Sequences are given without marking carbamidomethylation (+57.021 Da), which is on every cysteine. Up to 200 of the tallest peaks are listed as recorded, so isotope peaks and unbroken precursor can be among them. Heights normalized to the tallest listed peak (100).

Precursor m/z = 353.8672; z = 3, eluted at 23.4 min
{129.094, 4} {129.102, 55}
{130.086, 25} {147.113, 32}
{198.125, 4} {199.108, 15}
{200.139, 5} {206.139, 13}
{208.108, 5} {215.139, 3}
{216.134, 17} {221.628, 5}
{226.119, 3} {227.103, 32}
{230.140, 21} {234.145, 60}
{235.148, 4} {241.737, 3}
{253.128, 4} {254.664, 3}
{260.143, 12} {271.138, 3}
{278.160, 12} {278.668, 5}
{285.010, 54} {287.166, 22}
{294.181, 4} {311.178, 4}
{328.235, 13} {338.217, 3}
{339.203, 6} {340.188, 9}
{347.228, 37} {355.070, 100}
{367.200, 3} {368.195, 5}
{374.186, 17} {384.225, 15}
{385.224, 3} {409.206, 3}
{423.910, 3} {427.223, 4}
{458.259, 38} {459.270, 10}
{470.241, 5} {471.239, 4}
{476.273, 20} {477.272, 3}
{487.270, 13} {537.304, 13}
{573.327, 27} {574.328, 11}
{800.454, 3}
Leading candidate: MKNLPEISK
Match confidence: 99%
Not ruled out: none
Error: +0.3 ppm | Intensity explained: 59% | Cleavages seen: 7 of 8 | Neutral mass: 1058.580 Da | Stretches of unproven order: M1-K2
Peaks accounted for: 129.102 [y_1-H2O] | 130.086 [y_1-NH3] | 147.113 [y_1] | 199.108 [int PE-CO] | 216.134 [y_2-H2O] | 227.103 [int PE] | 234.145 [y_2] | 235.148 [y_2 13C] | 260.143 [b_2] | 278.160 [y_5-H2O^2+] | 287.166 [y_5^2+] | 340.188 [int LPE] | 347.228 [y_3] | 374.186 [b_3] | 458.259 [y_4-H2O] | 470.241 [b_4-NH3] | 476.273 [y_4] | 477.272 [y_4 13C] | 487.270 [b_4] | 573.327 [y_5] | 574.328 [y_5 13C] | 800.454 [y_7]

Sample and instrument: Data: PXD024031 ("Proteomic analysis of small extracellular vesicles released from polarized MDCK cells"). Source organism: Canis lupus familiaris. The sample: strain: MDCK; material: small extracellular vesicles (100,000 g pellet) from conditioned medium; medium: culture medium without fetal bovine serum. The proteins were cleaved with trypsin. The instrument in this experiment was Q Exactive.